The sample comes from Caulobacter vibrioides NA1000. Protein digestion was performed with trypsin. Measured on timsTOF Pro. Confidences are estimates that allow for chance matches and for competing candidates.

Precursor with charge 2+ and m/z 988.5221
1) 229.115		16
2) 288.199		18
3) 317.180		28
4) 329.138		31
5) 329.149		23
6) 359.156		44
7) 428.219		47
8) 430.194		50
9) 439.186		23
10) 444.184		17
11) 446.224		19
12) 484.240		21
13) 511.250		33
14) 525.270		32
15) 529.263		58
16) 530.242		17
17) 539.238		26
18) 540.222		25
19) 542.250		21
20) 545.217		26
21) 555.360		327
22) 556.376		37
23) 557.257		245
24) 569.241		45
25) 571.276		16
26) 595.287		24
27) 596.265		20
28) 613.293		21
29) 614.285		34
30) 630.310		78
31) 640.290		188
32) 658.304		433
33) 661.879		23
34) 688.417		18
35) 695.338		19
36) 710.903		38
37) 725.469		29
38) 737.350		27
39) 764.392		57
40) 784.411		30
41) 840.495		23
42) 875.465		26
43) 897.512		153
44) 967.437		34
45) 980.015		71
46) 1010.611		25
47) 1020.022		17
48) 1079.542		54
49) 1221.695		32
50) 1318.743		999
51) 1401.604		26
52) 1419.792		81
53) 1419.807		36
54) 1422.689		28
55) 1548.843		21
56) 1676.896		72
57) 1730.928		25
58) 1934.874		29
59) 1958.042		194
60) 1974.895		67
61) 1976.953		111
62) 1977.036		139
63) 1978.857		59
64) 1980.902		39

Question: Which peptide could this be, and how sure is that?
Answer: DLAQETPPNLGDGLPGLLR
Est. probability: 99%
Lower-ranked matches: none in contention

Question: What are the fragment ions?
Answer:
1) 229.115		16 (b2)
2) 288.199		18 (y2)
3) 317.180		28 (?)
4) 329.138		31 (?)
5) 329.149		23 (?)
6) 359.156		44 (QET internal)
7) 428.219		47 (b4)
8) 430.194		50 (AQET internal)
9) 439.186		23 (?)
10) 444.184		17 (?)
11) 446.224		19 (?)
12) 484.240		21 (?)
13) 511.250		33 (?)
14) 525.270		32 (?)
15) 529.263		58 (a5)
16) 530.242		17 (?)
17) 539.238		26 (b5-H2O)
18) 540.222		25 (b5-NH3)
19) 542.250		21 (?)
20) 545.217		26 (?)
21) 555.360		327 (y5)
22) 556.376		37 (?)
23) 557.257		245 (b5)
24) 569.241		45 (?)
25) 571.276		16 (?)
26) 595.287		24 (?)
27) 596.265		20 (?)
28) 613.293		21 (?)
29) 614.285		34 (?)
30) 630.310		78 (a6)
31) 640.290		188 (b6-H2O)
32) 658.304		433 (b6)
33) 661.879		23 (?)
34) 688.417		18 (?)
35) 695.338		19 (?)
36) 710.903		38 (?)
37) 725.469		29 (y7)
38) 737.350		27 (b7-H2O)
39) 764.392		57 (?)
40) 784.411		30 (?)
41) 840.495		23 (y8)
42) 875.465		26 (?)
43) 897.512		153 (y9)
44) 967.437		34 (?)
45) 980.015		71 (prec-NH3^2+)
46) 1010.611		25 (y10)
47) 1020.022		17 (?)
48) 1079.542		54 (b10)
49) 1221.695		32 (y12)
50) 1318.743		999 (y13)
51) 1401.604		26 (?)
52) 1419.792		81 (y14)
53) 1419.807		36 (?)
54) 1422.689		28 (?)
55) 1548.843		21 (y15)
56) 1676.896		72 (y16)
57) 1730.928		25 (y17-NH3)
58) 1934.874		29 (?)
59) 1958.042		194 (?)
60) 1974.895		67 (?)
61) 1976.953		111 (?)
62) 1977.036		139 (?)
63) 1978.857		59 (?)
64) 1980.902		39 (?)

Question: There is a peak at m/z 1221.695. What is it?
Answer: The ion y12 accounts for m/z 1221.695: the last 12 residues (PNLGDGLPGLLR), charge 1+.

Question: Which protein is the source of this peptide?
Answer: Pyridine nucleotide-disulfide oxidoreductase domain-containing protein 2 (CCNA_03221, A0A0H3CEC1), residues 140 to 158.

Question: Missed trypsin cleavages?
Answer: No, none.

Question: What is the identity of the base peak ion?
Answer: m/z 1318.743: y13, the last 13 residues (PPNLGDGLPGLLR), charge 1+.